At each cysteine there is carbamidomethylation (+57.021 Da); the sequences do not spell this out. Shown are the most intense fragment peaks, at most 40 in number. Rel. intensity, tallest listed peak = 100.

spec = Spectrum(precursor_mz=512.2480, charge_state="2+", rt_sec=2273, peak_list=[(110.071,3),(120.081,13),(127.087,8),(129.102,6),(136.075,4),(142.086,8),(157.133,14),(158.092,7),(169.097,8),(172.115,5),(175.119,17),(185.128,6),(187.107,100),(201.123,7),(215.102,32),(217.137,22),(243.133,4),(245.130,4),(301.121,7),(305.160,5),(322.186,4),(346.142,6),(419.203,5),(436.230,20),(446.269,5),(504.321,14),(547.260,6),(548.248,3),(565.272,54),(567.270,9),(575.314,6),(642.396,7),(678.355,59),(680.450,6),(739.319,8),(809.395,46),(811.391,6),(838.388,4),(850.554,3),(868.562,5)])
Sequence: DVMLENFR, medium; else N(deam)VMLENFR, very low
Another sequence also explains some of the peaks.
Measured neutral mass: 1022.481 Da
Fragment matches, taking the likeliest candidate:
120.081	immonium F
158.092	y1-NH3
175.119	y1
187.107	a2
215.102	b2
217.137	int ML-CO
243.133	int LE
245.130	int ML
305.160	y2-NH3
322.186	y2
346.142	b3
419.203	y3-NH3
436.230	y3
547.260	y4-H2O
548.248	y4-NH3
565.272	y4
678.355	y5
809.395	y6

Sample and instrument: Biological source: Homo sapiens. Digestion: trypsin. Note that fragmentation was by HCD.